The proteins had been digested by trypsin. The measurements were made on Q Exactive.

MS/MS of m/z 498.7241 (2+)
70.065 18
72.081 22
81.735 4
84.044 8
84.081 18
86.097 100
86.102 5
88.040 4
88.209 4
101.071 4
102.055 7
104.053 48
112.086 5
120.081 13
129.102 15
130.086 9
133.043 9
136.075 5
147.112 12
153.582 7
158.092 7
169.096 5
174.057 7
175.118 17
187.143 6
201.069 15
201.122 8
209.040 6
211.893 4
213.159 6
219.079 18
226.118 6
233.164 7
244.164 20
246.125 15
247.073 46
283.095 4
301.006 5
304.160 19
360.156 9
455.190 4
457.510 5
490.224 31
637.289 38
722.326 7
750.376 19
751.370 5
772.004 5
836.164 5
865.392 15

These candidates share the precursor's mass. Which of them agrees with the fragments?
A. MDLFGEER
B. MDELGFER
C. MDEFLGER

Candidate A: MDLFGEER.

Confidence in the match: confident, 99%
What each peak is:
ion	m/z
y1	175.12
y2	304.16
y4	490.22
y5	637.29
y6	750.38
y7	865.39
b2	247.07
b3	360.16
y1-NH3	158.09
a2	219.08
immonium E-H2O	84.04
immonium L/I	86.10
immonium D	88.04
immonium E	102.06
immonium M	104.05
immonium R-NH3	112.09
immonium F	120.08